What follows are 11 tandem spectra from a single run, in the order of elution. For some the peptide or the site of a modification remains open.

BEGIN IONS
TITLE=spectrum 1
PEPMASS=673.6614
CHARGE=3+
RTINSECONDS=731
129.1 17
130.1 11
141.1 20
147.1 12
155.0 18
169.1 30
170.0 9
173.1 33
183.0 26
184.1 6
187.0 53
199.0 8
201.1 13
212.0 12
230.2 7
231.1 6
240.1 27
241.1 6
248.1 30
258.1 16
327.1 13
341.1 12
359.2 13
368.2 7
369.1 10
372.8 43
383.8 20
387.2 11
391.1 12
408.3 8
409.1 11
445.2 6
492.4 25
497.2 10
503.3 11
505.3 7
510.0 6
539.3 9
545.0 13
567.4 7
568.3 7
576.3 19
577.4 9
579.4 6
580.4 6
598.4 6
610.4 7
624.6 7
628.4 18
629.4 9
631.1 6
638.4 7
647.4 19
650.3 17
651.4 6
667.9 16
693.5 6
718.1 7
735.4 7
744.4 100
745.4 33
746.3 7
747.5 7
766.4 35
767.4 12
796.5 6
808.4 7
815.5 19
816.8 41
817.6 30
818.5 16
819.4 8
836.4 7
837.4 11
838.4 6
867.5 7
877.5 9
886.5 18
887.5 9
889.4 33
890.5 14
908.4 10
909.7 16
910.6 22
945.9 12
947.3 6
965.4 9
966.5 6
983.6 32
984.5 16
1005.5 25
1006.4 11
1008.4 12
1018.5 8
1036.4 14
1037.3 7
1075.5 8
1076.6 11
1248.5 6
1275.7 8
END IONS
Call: EAGEPTKTEAPAAPAAQETK and a sodium ion in place of a proton (+21.982 Da), position not fixed by the fragments (strong)
Species: Sus scrofa
Observed mass: 2017.962 Da
Peak annotations: y1 = 147.1; y2 = 248.1; y4 = 505.3; y5 = 576.3; y6 = 647.4; y7 = 744.4; y7^2+ = 372.8; y8 = 815.5; y8^2+ = 408.3; y9 = 886.5; y10 = 983.6; y10^2+ = 492.4; b2 = 201.1; b3 = 258.1; b4 = 409.1; b7 = 735.4; b7^2+ = 368.2; b8 = 836.4; b9 = 965.4; b10 = 1036.4; b11^2+ = 567.4; b13 = 1275.7; b13^2+ = 638.4; y1-H2O = 129.1; b2-H2O = 183.0; b4-H2O = 391.1; b10-H2O = 1018.5; b18-H2O^2+ = 877.5; a2 = 173.1; a8 = 808.4; precursor-H2O^3+ = 667.9; y5 iso1 = 577.4; y7 iso1 = 745.4; y9 iso1 = 887.5; b9 iso1 = 966.5; y10 iso1 = 984.5; b10 iso1 = 1037.3

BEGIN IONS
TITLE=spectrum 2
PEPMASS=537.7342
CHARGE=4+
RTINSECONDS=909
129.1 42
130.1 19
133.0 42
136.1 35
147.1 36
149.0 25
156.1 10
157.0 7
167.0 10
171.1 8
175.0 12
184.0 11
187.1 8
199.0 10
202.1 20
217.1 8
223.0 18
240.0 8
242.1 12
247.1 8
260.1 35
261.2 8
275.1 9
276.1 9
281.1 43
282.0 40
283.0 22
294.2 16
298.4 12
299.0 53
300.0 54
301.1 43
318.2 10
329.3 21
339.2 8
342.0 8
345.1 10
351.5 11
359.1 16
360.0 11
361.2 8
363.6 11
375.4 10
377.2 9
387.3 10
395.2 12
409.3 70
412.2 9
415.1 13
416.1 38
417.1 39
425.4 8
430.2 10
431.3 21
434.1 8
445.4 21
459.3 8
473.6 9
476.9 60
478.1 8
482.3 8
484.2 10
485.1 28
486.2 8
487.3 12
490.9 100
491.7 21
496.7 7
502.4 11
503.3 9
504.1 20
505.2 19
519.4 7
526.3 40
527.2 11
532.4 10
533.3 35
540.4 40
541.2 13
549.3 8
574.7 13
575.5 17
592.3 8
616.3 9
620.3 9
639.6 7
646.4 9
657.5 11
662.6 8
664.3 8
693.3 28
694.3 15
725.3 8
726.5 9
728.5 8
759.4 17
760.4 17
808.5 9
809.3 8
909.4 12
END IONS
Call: HRHPEC(+57.02)YVC(+57.02)TDC(+57.02)GTN(+0.98)LK (strong)
Mass error: +4.4 ppm
Explained intensity: 31%
Observed mass: 2146.908 Da
Peak annotations: y1 = 147.1; y2 = 260.1; y3 = 375.4; y5 = 533.3; y6 = 693.3; y8 = 909.4; b2 = 294.2; b3 = 431.3; b5^2+ = 329.3; b6^2+ = 409.3; b7^2+ = 490.9; b8^2+ = 540.4; b9^2+ = 620.3; b11^2+ = 728.5; y1-H2O = 129.1; y4-NH3 = 459.3; b2-H2O = 276.1; b12^2+ or y7 = 808.5; Imm-Y = 136.1; y6 iso1 = 694.3

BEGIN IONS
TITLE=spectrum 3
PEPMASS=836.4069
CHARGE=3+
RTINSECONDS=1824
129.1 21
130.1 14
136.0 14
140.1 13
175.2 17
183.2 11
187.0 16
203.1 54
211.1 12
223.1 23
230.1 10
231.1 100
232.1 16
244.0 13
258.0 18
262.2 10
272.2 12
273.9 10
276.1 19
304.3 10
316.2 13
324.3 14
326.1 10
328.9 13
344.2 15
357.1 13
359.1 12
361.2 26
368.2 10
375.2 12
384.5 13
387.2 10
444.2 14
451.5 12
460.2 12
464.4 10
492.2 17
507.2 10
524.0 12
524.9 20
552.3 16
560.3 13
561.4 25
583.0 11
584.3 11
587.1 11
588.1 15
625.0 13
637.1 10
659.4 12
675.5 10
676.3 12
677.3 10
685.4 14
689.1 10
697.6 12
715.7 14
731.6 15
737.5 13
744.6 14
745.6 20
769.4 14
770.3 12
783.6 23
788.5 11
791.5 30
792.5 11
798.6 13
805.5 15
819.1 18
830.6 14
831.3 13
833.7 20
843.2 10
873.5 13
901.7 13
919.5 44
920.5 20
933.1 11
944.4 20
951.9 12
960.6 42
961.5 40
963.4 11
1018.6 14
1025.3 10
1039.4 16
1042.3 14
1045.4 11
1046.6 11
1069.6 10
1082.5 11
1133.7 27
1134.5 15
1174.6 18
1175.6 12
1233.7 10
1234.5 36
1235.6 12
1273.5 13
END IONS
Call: TEIDKPSQM(+15.99)QVTDVQDN(+0.98)SISVR (very strong)
Mass error: +5.2 ppm
Explained intensity: 39%
Observed mass: 2506.199 Da
Peak annotations: y1 = 175.2; y3 = 361.2; y5 = 561.4; y6 = 676.3; y7 = 791.5; y8 = 919.5; y9 = 1018.6; y10 = 1133.7; y11 = 1234.5; y13^2+ = 731.6; y17^2+ = 960.6; y18^2+ = 1025.3; y19^2+ = 1082.5; b2 = 231.1; b9 = 1046.6; b9^2+ = 524.0; b10 = 1174.6; b11 = 1273.5; b13^2+ = 745.6; a2 = 203.1; a3 = 316.2; precursor-H2O^3+ = 830.6; y7 iso1 = 792.5; y8 iso1 = 920.5; y10 iso1 = 1134.5; b10 iso1 = 1175.6; y11 iso1 = 1235.6

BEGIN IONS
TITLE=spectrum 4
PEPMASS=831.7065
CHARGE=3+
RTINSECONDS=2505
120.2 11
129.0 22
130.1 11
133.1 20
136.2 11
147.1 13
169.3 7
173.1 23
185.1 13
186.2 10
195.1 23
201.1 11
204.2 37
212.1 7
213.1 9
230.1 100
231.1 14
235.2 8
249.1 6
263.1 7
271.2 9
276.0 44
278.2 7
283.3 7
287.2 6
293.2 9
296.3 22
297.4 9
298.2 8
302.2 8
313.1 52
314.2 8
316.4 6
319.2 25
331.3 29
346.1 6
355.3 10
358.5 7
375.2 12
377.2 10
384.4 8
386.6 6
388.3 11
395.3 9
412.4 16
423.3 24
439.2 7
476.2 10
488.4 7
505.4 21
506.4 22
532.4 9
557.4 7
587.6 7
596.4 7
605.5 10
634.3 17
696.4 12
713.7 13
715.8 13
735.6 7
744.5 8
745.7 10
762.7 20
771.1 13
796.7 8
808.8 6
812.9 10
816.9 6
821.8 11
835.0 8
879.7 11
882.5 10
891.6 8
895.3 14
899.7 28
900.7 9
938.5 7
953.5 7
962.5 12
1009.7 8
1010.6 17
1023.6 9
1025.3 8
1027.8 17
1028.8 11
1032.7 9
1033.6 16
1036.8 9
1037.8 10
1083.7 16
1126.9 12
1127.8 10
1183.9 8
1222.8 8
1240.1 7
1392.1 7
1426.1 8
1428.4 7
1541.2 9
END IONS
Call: TQTVC(+57.02)DFTN(+0.98)GELVQHQEWDGK (strong)
Mass error: +2.5 ppm
Explained intensity: 44%
Observed mass: 2492.098 Da
Peak annotations: y1 = 147.1; y2 = 204.2; y3 = 319.2; y4 = 505.4; y5 = 634.3; y7 = 899.7; y8 = 1027.8; y9 = 1126.9; y12^2+ = 713.7; y12^3+ = 476.2; y13^2+ = 771.1; y14^2+ = 821.8; y15^2+ = 895.3; y17^2+ = 1032.7; b2 = 230.1; b3 = 331.3; b8 = 953.5; y3-NH3 = 302.2; y4-NH3 = 488.4; y6-H2O = 744.5; y7-NH3 = 882.5; y8-NH3 = 1010.6; y10-NH3 = 1222.8; b2-H2O = 212.1; b2-NH3 = 213.1; b3-H2O = 313.1; b4-H2O = 412.4; y6 or y13-NH3^2+ = 762.7; Imm-F = 120.2; y7 iso1 = 900.7; y8 iso1 = 1028.8; y9 iso1 = 1127.8

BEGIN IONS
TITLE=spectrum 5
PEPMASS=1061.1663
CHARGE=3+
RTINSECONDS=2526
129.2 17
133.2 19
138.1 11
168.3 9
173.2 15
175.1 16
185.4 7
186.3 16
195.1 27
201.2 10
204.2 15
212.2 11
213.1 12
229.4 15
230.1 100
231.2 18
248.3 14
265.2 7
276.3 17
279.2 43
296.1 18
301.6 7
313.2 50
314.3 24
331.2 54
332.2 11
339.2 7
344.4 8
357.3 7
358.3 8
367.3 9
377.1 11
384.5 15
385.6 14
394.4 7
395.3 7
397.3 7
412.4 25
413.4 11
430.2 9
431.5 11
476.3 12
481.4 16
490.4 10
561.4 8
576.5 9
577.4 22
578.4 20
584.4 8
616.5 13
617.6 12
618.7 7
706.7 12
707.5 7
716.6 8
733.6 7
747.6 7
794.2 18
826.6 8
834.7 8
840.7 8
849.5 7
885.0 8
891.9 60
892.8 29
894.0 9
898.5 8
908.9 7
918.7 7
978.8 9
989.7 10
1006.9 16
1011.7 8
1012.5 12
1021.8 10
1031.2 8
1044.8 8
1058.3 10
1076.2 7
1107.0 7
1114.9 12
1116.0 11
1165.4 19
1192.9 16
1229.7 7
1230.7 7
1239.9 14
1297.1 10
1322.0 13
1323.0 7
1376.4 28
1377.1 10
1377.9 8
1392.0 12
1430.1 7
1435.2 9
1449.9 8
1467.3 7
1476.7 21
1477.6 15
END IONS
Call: TQTVC(+57.02)DFTNGELVQHQEWDGKESTITR as its M+2 isotope (moderate); alternatively TQTVC(+57.02)DFTN(+0.98)GELVQHQEWDGKESTITR as its M+1 isotope (very weak)
Observed mass: 3180.477 Da (M+2 peak)
Peak annotations for the first candidate: y1 = 175.1; y2 = 276.3; y4 = 490.4; y5 = 577.4; y7 = 834.7; y8 = 891.9; y10 = 1192.9; y12 = 1449.9; y13^2+ = 794.2; b2 = 230.1; b3 = 331.2; b4 = 430.2; b13^2+ = 733.6; y15-H2O^2+ = 898.5; b2-H2O = 212.2; b2-NH3 = 213.1; b3-H2O = 313.2; b4-H2O = 412.4; y8 iso1 = 892.8

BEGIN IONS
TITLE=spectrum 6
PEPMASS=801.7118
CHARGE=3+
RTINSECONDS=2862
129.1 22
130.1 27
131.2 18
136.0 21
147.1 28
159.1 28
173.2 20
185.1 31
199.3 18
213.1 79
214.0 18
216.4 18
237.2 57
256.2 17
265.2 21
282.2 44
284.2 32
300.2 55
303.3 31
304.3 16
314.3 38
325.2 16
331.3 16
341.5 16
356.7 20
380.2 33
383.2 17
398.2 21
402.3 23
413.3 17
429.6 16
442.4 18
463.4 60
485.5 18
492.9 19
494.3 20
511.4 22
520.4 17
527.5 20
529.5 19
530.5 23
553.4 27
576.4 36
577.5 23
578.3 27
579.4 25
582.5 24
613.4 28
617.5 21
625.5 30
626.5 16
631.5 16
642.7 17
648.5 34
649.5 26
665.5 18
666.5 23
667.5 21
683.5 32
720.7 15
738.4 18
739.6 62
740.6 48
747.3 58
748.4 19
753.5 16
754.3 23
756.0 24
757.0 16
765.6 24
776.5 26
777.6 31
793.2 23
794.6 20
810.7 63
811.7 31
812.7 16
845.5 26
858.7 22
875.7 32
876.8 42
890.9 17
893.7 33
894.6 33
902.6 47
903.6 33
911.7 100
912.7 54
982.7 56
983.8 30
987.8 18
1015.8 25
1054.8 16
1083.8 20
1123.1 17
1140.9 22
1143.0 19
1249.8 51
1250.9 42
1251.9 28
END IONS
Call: TYN(+0.98)TNAQVPDSAGTATAYLC(+57.02)GVK (moderate); alternatively TYNTN(+0.98)AQVPDSAGTATAYLC(+57.02)GVK (very weak)
Observed mass: 2402.114 Da
Peak annotations for the first candidate: y1 = 147.1; y3 = 303.3; y4 = 463.4; y5 = 576.4; y6 = 739.6; y7 = 810.7; y8 = 911.7; y9 = 982.7; y10 = 1083.8; y11 = 1140.9; y15^2+ = 756.0; b2 = 265.2; b3 = 380.2; b6 = 666.5; b7 = 794.6; b8 = 893.7; b15^2+ = 747.3; b5-NH3 = 578.3; b7-H2O = 776.5; a2 = 237.2; y7 iso1 = 811.7; y8 iso1 = 912.7; y9 iso1 = 983.8

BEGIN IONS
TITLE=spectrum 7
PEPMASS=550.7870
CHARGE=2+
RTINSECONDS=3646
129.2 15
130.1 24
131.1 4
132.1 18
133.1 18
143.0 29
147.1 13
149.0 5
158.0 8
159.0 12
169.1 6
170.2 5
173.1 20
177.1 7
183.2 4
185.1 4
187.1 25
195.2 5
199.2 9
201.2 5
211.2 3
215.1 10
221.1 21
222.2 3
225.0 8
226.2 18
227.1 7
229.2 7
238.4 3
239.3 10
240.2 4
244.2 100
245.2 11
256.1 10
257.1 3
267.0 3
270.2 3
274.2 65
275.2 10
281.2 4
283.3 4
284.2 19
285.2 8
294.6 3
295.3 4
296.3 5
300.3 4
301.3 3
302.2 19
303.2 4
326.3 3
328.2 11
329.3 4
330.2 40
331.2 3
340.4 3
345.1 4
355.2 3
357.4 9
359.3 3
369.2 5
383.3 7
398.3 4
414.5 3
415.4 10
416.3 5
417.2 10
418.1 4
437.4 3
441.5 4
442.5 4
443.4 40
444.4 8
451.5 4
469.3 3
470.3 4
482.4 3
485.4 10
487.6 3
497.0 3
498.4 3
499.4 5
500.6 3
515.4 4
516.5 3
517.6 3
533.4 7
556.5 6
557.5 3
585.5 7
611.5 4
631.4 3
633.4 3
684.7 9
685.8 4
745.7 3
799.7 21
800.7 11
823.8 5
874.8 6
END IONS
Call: DWN(+0.98)VDLIPK (very strong)
Mass error: +4.1 ppm
Explained intensity: 37%
Observed mass: 1099.559 Da
Peak annotations: y1 = 147.1; y2 = 244.2; y3 = 357.4; y6 = 684.7; y7 = 799.7; b2 = 302.2; b3 = 417.2; b5 = 631.4; y1-H2O = 129.2; y1-NH3 = 130.1; y2-H2O = 226.2; b2-H2O = 284.2; a2 = 274.2; Imm-W = 159.0; y6 iso1 = 685.8; y7 iso1 = 800.7

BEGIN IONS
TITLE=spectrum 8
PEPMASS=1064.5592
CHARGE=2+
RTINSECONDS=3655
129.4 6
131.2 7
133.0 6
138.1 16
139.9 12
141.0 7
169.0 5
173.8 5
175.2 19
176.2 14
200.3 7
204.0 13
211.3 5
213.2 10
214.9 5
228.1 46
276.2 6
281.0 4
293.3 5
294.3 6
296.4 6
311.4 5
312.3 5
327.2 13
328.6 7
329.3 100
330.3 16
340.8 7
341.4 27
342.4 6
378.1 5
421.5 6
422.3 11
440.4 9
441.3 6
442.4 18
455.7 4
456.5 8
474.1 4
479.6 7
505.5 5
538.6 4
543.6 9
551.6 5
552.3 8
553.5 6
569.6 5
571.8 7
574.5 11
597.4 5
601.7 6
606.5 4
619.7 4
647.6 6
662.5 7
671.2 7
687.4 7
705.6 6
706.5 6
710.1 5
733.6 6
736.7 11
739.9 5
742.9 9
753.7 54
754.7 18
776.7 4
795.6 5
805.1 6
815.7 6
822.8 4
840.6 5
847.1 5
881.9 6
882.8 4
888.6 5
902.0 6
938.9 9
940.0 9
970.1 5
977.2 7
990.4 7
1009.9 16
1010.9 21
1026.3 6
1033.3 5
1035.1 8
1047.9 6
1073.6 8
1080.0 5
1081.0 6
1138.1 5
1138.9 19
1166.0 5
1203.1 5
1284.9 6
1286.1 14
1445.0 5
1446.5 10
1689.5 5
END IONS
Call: INIVENC(+57.02)FGAAGQPLTIPGR as its M+1 isotope (very strong)
Explained intensity: 42%
Species: Sus scrofa
Observed mass: 2127.104 Da (M+1 peak)
Peak annotations: y1 = 175.2; y3 = 329.3; y4 = 442.4; y5 = 543.6; y7 = 753.7; y9 = 938.9; y10 = 1009.9; y10^2+ = 505.5; y13 = 1284.9; y14 = 1445.0; b2 = 228.1; b3 = 341.4; b4 = 440.4; y3-H2O = 311.4; y7-NH3 = 736.7; b2-NH3 = 211.3; b4-H2O = 422.3; b5-H2O = 551.6; b5-NH3 = 552.3; a2 = 200.3; a7 = 815.7; y7 iso1 = 754.7

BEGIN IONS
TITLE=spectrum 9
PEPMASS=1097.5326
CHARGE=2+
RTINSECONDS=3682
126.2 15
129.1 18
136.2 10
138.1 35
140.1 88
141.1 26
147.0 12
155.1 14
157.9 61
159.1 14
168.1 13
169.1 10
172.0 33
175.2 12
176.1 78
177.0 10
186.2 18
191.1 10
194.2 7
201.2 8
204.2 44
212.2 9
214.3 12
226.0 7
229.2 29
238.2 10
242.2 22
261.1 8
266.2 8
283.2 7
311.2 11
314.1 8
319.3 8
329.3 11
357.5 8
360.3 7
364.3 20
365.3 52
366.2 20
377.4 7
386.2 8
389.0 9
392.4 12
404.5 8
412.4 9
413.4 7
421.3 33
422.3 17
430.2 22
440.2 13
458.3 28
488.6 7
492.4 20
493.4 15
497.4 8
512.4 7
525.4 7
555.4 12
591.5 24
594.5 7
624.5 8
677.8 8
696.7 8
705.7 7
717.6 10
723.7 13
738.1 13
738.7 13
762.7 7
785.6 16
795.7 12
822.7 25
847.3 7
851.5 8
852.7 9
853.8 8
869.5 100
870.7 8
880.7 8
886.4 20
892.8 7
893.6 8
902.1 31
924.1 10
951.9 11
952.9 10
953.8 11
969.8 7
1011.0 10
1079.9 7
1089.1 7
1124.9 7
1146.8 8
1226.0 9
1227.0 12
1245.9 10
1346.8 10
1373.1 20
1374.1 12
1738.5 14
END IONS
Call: PGSSEPPAVFTGDTLFVAGC(+57.02)GK (very strong)
Mass error: +4.3 ppm
Explained intensity: 18%
Observed mass: 2193.051 Da
Peak annotations: y2 = 204.2; y3 = 364.3; y4 = 421.3; y5 = 492.4; y6 = 591.5; y8 = 851.5; b2 = 155.1; b3 = 242.2; b4 = 329.3; b5 = 458.3; b6 = 555.4; y2-H2O = 186.2; b4-H2O = 311.2; a3 = 214.3; a7 = 624.5

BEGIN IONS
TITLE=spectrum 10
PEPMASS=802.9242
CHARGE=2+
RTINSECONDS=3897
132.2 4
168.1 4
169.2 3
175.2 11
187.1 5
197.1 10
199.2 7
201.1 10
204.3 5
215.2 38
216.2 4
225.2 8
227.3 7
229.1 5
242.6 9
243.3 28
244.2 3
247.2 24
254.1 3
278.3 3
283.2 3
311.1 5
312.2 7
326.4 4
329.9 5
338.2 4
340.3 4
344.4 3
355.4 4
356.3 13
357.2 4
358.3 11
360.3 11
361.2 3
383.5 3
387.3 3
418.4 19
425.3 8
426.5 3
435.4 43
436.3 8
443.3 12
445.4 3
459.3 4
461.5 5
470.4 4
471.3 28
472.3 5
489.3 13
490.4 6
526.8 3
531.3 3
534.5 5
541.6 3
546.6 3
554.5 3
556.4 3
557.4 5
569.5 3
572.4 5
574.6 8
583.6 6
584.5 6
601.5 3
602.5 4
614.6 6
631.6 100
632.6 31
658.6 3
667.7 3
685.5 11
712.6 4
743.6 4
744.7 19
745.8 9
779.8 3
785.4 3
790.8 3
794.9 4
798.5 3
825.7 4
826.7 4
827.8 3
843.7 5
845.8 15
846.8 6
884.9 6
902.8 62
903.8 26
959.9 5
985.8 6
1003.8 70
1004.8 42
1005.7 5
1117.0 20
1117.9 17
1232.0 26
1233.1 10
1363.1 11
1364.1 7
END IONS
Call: ELMN(+0.98)LTGTIPVPYR (very strong)
Mass error: +3.7 ppm
Explained intensity: 70%
Observed mass: 1603.834 Da
Peak annotations: y1 = 175.2; y3 = 435.4; y4 = 534.5; y5 = 631.6; y6 = 744.7; y7 = 845.8; y8 = 902.8; y9 = 1003.8; y10 = 1117.0; y11 = 1232.0; y12 = 1363.1; b2 = 243.3; b4 = 489.3; b5 = 602.5; y3-NH3 = 418.4; y5-NH3 = 614.6; y8-H2O = 884.9; y9-H2O = 985.8; b2-H2O = 225.2; b3-H2O = 356.3; b4-H2O = 471.3; b6-H2O = 685.5; b7-NH3 = 743.6; b8-H2O = 843.7; a2 = 215.2; a4 = 461.5; a5 = 574.6; b3-H2O iso1 = 357.2; y3 iso1 = 436.3; y5 iso1 = 632.6; y6 iso1 = 745.8; y7 iso1 = 846.8; y8 iso1 = 903.8; y9 iso1 = 1004.8; y10 iso1 = 1117.9; y11 iso1 = 1233.1; y12 iso1 = 1364.1

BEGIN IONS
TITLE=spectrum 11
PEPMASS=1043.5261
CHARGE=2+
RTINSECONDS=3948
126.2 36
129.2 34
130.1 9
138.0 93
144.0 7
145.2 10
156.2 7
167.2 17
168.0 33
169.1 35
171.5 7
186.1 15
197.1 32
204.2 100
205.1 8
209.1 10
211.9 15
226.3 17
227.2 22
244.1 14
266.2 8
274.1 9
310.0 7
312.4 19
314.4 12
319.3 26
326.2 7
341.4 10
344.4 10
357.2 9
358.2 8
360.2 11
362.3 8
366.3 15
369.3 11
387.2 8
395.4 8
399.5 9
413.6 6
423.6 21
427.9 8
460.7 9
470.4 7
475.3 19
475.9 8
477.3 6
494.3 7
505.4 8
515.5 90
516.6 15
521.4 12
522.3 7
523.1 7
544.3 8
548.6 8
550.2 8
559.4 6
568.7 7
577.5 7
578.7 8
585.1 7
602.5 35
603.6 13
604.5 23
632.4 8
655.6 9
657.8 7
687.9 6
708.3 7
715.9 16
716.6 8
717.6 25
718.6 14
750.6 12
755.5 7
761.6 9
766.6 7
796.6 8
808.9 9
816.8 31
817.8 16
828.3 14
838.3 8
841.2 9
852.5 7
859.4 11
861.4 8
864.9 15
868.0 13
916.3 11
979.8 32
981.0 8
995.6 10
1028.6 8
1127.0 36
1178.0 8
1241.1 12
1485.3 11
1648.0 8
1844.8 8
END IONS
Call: DKPVYDELFYTLSPVN(+0.98)GK (very strong)
Mass error: +3.4 ppm
Explained intensity: 33%
Species: Sus scrofa
Observed mass: 2085.038 Da
Peak annotations: y2 = 204.2; y3 = 319.3; y5 = 515.5; y6 = 602.5; y8 = 816.8; y9 = 979.8; y10 = 1127.0; b2 = 244.1; b3 = 341.4; y1-H2O = 129.2; b2-H2O = 226.3; b2-NH3 = 227.2; b4-NH3 = 423.6; y5 iso1 = 516.6; y8 iso1 = 817.8

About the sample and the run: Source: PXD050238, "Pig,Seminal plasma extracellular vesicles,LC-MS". Organism(s): Sus scrofa domesticus. Proteomics of seminal plasma extracellular vesicles from boars with extremely high or low sperm motility, to find protein biomarkers related to sperm motility. Twelve boars were studied, six per motility group. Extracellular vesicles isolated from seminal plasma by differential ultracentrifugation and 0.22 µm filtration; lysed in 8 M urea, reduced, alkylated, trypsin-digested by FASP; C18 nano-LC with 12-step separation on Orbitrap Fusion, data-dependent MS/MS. Conditions of this sample: strain: Yorkshire; material: seminal plasma extracellular vesicles; extract: ultracentrifugation-isolated vesicles, urea lysis, FASP trypsin digest. Proteins were subjected to digestion with trypsin. The measurements used Orbitrap Fusion as the mass spectrometer and HCD for fragmentation. Fragments were measured at unit resolution, so match them within 0.5 m/z.